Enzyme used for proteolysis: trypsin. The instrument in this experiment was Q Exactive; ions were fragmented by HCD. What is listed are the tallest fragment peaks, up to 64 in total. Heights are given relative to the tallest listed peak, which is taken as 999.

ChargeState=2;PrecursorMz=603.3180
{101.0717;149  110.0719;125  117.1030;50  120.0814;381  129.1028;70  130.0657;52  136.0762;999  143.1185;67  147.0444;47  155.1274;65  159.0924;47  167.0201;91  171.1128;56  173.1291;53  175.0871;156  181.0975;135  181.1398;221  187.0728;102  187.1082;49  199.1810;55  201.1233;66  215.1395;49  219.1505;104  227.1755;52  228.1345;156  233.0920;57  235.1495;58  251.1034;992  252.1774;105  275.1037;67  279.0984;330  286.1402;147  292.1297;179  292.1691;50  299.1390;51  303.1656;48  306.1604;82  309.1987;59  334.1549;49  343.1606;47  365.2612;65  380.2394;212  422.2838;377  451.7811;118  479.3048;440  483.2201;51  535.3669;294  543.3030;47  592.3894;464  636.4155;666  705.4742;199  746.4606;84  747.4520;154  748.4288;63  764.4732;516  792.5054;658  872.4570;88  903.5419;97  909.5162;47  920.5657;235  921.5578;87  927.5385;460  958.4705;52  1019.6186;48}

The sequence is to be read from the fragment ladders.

The neutral mass of the precursor (m/z 603.3180, 2+) is 1204.621 Da.

y series from the C-terminal end, starting value H2O + H+ (19.018):
y1 181.1398: +162.1220 = R(+6.02)
y2 252.1774: +71.0376 = A
y3 365.2612: +113.0838 = L/I
y4 422.2838: +57.0226 = G
y5 535.3669: +113.0831 = L/I
y6 636.4155: +101.0486 = T
y7 764.4732: +128.0577 = Q
y8 927.5385: +163.0653 = Y
MH+ minus the last y ion: 278.09 = a mass that would fit D + Y, or F + M, or M + M(+15.99)

Result: <gap 278.09>YQTLGLAR[Label:13C(6)], incomplete where a mass is shown. L stands for leucine or isoleucine, which have the same mass.

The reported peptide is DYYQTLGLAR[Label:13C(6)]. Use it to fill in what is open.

278.09 Da is DY, whose residues add up to 278.090.
Total: 1204.618 Da calculated, 1204.621 Da from the precursor.

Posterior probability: 0.99
Matched peaks: 136.0762 imm(Y) | 251.1034 a2 | 636.4155 y6 | 764.4732 y7 | 927.5385 y8 | 422.2838 y4 | 279.0984 b2 | 535.3669 y5 | 181.1398 y1 | 292.1297 internal YQ | 747.4520 y7-NH3 | 101.0717 imm(Q) | 252.1774 y2 | 746.4606 y7-H2O | 143.1185 internal LG-CO | 365.2612 y3 | 235.1495 y2-NH3 | 171.1128 internal LG | 215.1395 internal TL